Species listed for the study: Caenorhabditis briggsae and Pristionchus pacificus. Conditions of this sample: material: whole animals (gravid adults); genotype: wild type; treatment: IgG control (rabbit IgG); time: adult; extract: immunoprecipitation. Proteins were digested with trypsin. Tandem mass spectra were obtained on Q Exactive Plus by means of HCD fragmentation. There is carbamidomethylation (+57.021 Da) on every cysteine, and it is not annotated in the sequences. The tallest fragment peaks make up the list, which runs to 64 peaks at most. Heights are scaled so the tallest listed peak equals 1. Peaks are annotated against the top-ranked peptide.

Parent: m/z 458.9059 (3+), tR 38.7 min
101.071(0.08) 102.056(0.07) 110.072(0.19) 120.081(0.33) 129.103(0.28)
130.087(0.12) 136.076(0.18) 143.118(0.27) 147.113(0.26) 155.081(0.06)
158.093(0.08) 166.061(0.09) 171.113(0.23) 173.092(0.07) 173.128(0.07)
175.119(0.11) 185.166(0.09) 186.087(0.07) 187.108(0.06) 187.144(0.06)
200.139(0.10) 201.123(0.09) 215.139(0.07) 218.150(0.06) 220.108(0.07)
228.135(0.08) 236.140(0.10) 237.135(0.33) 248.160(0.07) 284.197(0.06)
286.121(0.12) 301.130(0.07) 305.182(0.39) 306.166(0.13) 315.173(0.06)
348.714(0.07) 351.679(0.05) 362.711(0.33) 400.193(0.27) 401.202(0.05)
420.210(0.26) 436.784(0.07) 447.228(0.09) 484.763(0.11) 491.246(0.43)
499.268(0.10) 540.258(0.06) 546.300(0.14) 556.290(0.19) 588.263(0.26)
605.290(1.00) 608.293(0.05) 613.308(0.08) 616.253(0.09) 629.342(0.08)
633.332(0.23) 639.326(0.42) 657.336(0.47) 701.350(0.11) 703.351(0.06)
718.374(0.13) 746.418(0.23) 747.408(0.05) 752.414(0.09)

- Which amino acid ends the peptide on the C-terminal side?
  That is lysine (K).

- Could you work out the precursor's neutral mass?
  That works out to 1373.696 Da: (m/z − 1.00728) × 3.

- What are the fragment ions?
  [(147.11, "y1"), (248.16, "y2"), (305.18, "y3"), (420.21, "y4"), (491.25, "y5"), (605.29, "y6"), (718.37, "y7"), (237.14, "b2"), (499.27, "b4"), (556.29, "b5"), (657.34, "b6"), (129.10, "y1-H2O"), (130.09, "y1-NH3"), (588.26, "y6-NH3"), (701.35, "y7-NH3"), (639.33, "b6-H2O"), (752.41, "b7-H2O"), (629.34, "a6"), (158.09, "int. NA-CO"), (186.09, "int. NA"), (187.14, "int. TL-CO"), (200.14, "int. LN-CO"), (215.14, "int. TL"), (228.14, "int. LN"), (301.13, "int. HY"), (110.07, "H immonium"), (136.08, "Y immonium")]

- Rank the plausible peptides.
  VHYVGTLNADGTK, probability 99%